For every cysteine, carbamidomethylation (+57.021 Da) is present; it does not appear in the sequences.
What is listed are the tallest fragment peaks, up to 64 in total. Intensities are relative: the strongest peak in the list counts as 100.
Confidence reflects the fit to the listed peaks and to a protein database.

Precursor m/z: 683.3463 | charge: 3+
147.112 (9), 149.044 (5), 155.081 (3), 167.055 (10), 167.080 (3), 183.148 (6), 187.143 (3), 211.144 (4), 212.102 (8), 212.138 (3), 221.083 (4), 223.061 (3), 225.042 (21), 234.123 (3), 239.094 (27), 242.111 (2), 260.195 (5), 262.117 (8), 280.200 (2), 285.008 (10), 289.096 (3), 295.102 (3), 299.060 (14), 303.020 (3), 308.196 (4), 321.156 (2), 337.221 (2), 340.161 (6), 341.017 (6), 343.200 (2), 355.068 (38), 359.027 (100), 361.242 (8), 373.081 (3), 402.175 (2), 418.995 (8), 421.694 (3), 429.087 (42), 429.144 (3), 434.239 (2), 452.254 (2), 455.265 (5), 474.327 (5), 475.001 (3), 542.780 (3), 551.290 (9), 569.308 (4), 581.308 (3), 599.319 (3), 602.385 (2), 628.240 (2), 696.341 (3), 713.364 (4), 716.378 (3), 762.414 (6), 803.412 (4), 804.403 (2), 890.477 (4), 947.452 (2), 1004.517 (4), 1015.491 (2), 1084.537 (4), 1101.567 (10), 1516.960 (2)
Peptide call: SGPPLFNFSPNQCQITLK, probability 0.99
Molecular formula: C92H142N24O27S
Source protein: Lipoprotein (NITMOv2_0409, A0A0K2G7D5)
Precursor neutral mass: 2047.017 Da
Order taken from the database: S1-P3, P4-L5, F8-S9
Peak labels: y1 at 147.112, b3 at 242.111, y2 at 260.195, b4-18 at 321.156, y3 at 361.242, b5-18 at 434.239, b5 at 452.254, y4 at 474.327, y9-17^2 at 542.780, y9^2 at 551.290, b6-18 at 581.308, b6 at 599.319, y5 at 602.385, b7-17 at 696.341, b7 at 713.364, y6 at 762.414, y7 at 890.477, b9 at 947.452, y8 at 1004.517, y9-17 at 1084.537, y9 at 1101.567

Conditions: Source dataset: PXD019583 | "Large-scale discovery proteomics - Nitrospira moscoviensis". The sample analysed here came from Nitrospira moscoviensis. The sample: run type: fraction series; strain: M-1; genome: NZ_CP011801.1; material: cells; medium: NOB mineral salts medium with nitrite; setting: membrane bioreactor, steady state; extract: soluble protein fraction, high pH reversed-phase fractionated; fraction: high pH fraction 7. Protein cleavage by trypsin. Instrument: Q Exactive.